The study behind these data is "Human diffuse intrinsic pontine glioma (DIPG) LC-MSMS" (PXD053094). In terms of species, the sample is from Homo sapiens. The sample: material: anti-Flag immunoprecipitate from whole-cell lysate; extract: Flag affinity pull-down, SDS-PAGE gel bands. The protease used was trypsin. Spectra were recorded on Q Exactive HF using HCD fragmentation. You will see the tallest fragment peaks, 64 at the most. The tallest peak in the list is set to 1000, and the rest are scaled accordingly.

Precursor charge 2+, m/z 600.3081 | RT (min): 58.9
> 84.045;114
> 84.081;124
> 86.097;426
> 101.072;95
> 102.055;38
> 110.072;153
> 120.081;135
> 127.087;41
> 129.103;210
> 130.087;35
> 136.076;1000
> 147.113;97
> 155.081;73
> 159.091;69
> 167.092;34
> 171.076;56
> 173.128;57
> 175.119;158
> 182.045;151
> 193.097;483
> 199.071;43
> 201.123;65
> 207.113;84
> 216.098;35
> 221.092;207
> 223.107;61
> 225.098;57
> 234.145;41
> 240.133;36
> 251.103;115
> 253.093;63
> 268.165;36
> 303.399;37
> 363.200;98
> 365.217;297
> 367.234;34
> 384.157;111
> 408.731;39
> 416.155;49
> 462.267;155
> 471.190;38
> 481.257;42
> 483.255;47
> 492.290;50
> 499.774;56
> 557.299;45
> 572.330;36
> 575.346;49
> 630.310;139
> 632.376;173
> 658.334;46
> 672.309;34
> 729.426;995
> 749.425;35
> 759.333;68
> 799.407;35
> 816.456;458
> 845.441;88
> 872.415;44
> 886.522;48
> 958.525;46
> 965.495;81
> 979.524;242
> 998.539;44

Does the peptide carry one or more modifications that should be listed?
The answer is no.

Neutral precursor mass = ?
1198.602 Da, obtained as 2 × (m/z − 1.00728).

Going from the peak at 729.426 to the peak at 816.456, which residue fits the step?
gap=87.030; residue=serine (S); residue mass=87.032

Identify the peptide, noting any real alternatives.
GYYSPGIVSTR, 0.99

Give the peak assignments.
y1: 175.119
y3: 363.200
y4: 462.267
y5: 575.346
y6: 632.376
y7: 729.426
y7^2: 365.217
y8: 816.456
y8^2: 408.731
y9: 979.524
b2: 221.092
b3: 384.157
b4: 471.190
y9-18^2: 481.257
a2: 193.097
internal-PG-28: 127.087
internal-PG: 155.081
internal-YS-28: 223.107
internal-YS: 251.103
internal-PGI: 268.165
internal-PGIV: 367.234
immonium L/I: 86.097
immonium Y: 136.076

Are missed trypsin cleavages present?
Missed sites: 0.

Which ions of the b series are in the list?
b2, b3 and b4.

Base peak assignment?
Peak at m/z 136.076, assigned immonium Y: the immonium ion of tyrosine.

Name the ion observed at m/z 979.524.
Identity of m/z 979.524: y9 - the last 9 residues (YSPGIVSTR), charge 1+.